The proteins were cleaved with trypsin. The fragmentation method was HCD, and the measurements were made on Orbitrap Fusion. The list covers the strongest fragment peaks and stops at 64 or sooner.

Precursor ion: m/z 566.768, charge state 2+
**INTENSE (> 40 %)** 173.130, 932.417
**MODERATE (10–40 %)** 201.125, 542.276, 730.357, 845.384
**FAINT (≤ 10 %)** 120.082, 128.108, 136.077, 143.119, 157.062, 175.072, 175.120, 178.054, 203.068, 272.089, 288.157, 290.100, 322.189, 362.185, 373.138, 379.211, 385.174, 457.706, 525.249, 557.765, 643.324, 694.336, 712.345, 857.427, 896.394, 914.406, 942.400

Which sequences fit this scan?
SLSDSTYGFR, 99%

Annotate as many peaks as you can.
120.082 [F immonium], 136.077 [Y immonium], 173.130 [a2], 175.072 [int SD-28], 175.120 [y1], 201.125 [b2], 203.068 [int SD], 272.089 [int SDS-18], 288.157 [b3], 290.100 [int SDS], 322.189 [y2], 362.185 [y3-17], 379.211 [y3], 385.174 [b4-18], 457.706 [y8-18(2+)], 525.249 [y4-17], 542.276 [y4], 557.765 [parent-18(2+)], 643.324 [y5], 712.345 [y6-18], 730.357 [y6], 845.384 [y7], 914.406 [y8-18], 932.417 [y8]